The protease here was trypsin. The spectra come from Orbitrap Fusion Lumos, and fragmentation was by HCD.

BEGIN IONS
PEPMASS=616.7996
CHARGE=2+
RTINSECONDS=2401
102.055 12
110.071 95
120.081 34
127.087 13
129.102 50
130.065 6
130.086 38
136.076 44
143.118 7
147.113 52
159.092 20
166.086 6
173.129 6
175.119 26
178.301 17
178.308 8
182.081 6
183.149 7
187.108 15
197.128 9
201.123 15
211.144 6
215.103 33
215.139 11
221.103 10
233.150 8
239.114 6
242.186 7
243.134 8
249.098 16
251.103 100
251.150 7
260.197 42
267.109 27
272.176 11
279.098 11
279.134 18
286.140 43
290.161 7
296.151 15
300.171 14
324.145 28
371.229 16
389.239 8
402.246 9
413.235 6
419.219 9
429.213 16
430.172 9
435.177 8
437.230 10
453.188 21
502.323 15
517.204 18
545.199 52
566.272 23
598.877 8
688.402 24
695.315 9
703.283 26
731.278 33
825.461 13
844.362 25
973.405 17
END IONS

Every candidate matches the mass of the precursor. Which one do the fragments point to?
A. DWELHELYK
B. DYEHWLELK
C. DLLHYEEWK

The peptide is DYEHWLELK (B). For the b and y ions, the match counts are 1 for A, 12 for B and 1 for C.

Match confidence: secure, 99%
Annotated peaks: 102.055 (Imm-E), 110.071 (Imm-H), 129.102 (y1-H2O), 130.086 (y1-NH3), 136.076 (Imm-Y), 147.113 (y1), 159.092 (Imm-W), 215.139 (internal-LE-CO), 239.114 (internal-EH-CO), 242.186 (y2-H2O), 243.134 (internal-LE), 249.098 (internal-EH-H2O), 251.103 (a2), 260.197 (y2), 267.109 (internal-EH), 272.176 (internal-WL-CO), 279.098 (b2), 296.151 (internal-HW-CO), 300.171 (internal-WL), 324.145 (internal-HW), 371.229 (y3-H2O), 389.239 (y3), 413.235 (y6^2), 429.213 (internal-WLE), 430.172 (internal-YEH), 435.177 (internal-EHW-H2O), 437.230 (internal-HWL), 453.188 (internal-EHW), 502.323 (y4), 517.204 (a4), 545.199 (b4), 566.272 (internal-EHWL), 688.402 (y5), 703.283 (a5), 731.278 (b5), 825.461 (y6), 844.362 (b6), 973.405 (b7)